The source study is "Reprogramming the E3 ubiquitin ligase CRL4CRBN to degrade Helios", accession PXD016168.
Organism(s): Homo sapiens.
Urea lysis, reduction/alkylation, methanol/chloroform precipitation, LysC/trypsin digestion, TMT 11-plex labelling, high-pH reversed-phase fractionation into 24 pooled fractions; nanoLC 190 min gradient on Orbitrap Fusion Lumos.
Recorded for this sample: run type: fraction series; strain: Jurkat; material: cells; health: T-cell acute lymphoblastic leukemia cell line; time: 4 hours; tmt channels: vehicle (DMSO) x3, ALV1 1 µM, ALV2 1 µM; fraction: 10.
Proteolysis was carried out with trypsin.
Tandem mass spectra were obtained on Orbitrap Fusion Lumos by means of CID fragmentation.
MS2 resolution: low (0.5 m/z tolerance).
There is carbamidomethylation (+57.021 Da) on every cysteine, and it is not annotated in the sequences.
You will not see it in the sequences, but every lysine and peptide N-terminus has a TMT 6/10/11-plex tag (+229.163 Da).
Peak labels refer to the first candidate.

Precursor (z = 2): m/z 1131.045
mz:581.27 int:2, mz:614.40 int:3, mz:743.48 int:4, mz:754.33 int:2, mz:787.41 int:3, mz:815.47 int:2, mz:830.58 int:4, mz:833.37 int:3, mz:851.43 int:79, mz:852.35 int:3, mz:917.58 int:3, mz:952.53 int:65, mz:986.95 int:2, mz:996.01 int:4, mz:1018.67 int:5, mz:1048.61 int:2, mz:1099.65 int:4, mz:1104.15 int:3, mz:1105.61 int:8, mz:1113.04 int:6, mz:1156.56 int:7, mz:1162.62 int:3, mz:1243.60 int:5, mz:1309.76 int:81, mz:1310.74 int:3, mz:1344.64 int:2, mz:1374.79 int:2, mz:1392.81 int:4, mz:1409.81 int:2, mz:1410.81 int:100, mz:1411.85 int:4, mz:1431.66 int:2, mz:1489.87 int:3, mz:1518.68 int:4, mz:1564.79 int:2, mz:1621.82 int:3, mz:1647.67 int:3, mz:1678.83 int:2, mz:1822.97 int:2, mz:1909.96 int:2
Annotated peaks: y9 754.33; y10 851.43; y11 952.53; y12 1099.65; y13 1156.56; y14 1243.60; y15 1344.64; y16 1431.66; y17 1518.68; y18 1647.67; b4 614.40; b5 743.48; b6 830.58; b7 917.58; b8 1018.67; b9 1105.61; b10 1162.62; b11 1309.76; b12 1410.81; b14 1564.79; b15 1621.82; b16 1678.83; b18 1822.97; b19 1909.96; y10-H2O 833.37; b12-H2O 1392.81; b13-H2O 1489.87; y10 isotope 852.35; b11 isotope 1310.74; b12 isotope 1411.85
Putative IDs:
#1 ATLVESSTSGFTPGGGGSSVSM[+15.9949] 99%
PTMs: oxidation on M22; Elemental formula: C91[13C]4H154N23[15N]O37S; Intensity explained: 94%; From protein: Nuclear autoantigenic sperm protein (NASP, P49321); Protein's organism: Homo sapiens; Measured neutral mass: 2260.075 Da; Peptide ends: one end was not made by the enzyme; Order taken from the database: A1-V4, G17-S18, V20-M22